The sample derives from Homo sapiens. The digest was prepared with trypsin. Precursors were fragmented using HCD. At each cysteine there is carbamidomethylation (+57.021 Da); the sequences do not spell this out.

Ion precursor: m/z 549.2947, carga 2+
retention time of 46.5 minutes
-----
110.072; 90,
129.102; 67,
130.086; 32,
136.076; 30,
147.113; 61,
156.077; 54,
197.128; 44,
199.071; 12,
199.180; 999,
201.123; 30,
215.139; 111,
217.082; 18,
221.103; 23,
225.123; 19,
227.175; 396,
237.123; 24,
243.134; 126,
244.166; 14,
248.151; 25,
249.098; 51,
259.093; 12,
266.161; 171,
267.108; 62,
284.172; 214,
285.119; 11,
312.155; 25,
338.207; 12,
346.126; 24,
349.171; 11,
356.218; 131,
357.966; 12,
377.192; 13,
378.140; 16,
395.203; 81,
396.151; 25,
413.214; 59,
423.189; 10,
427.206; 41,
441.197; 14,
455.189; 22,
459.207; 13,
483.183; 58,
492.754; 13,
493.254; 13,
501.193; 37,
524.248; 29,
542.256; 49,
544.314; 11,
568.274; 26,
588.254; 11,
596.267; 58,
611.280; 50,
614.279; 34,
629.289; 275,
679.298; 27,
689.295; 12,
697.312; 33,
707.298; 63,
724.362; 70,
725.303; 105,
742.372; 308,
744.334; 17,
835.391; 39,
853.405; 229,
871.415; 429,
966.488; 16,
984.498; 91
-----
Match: LLELSEEHK (confidence 99%)
Modifications: none; From protein: COMM domain-containing protein 2 (COMMD2, Q86X83); Taxon: Homo sapiens; Neutral mass: 1096.575 Da; Order not shown by the fragments: none
Peaks accounted for:
  110.072 imm H
  129.102 y1-18
  130.086 y1-17
  147.113 y1
  199.071 internal-SE-18
  199.180 a2
  201.123 internal-LS
  215.139 internal-LE-28
  217.082 internal-SE
  225.123 internal-LE-18
  227.175 b2
  243.134 internal-LE
  249.098 internal-EH-18
  259.093 internal-EE
  266.161 y2-18
  267.108 internal-EH
  284.172 y2
  338.207 b3-18
  346.126 internal-SEE
  356.218 b3
  378.140 internal-EEH-18
  395.203 y3-18
  396.151 internal-EEH
  413.214 y3
  427.206 y7-18^2+
  459.207 internal-ELSE
  483.183 internal-SEEH
  492.754 y8^2+
  493.254 y8^2+ isotope
  524.248 y4-18
  542.256 y4
  611.280 y5-18
  629.289 y5
  724.362 y6-18
  742.372 y6
  853.405 y7-18
  871.415 y7
  966.488 y8-18
  984.498 y8